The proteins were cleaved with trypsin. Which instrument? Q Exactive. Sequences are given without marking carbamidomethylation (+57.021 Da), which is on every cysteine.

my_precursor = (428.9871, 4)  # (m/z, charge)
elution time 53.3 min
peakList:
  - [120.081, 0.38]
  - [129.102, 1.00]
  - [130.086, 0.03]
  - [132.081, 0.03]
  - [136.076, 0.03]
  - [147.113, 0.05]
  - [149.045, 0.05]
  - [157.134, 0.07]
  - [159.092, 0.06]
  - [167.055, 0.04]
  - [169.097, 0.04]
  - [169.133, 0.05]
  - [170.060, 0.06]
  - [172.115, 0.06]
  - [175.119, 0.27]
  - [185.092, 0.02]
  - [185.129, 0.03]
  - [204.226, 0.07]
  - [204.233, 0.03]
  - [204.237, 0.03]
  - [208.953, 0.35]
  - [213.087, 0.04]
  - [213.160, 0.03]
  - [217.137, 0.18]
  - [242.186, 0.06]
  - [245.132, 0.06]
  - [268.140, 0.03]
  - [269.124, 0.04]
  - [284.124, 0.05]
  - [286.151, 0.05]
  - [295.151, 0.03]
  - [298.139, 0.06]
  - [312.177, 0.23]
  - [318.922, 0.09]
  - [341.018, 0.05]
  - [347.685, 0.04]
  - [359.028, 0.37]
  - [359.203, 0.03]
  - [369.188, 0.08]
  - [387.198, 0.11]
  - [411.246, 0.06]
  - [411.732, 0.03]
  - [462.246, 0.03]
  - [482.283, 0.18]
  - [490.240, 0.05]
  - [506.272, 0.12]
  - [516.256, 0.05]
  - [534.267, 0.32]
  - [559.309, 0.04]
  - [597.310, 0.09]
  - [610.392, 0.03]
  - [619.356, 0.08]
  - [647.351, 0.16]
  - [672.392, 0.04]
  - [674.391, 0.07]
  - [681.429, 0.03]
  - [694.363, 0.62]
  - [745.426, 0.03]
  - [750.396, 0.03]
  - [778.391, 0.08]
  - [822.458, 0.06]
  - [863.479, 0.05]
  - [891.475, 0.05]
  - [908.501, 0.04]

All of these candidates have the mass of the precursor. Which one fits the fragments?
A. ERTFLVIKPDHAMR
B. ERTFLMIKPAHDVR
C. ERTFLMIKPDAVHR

The answer is C.

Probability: 99%
Labelled peaks: 694.363 y6, 120.081 imm F, 534.267 b4, 175.119 y1, 312.177 y2, 482.283 y4, 217.137 int(LM-CO), 647.351 b5, 506.272 a4, 387.198 b3, 597.310 y5, 369.188 b3-H2O, 778.391 b6, 619.356 a5, 822.458 y7, 411.246 y3, 242.186 int(IK), 245.132 int(LM), 286.151 b2, 516.256 b4-H2O, 891.475 b7, 863.479 a7, 284.124 int(PDA), 269.124 b2-NH3, 213.087 int(PD), 347.685 y6²⁺, 359.203 a3, 411.732 y7²⁺, 750.396 a6, 268.140 b2-H2O, 295.151 y2-NH3, 185.092 int(PD-CO)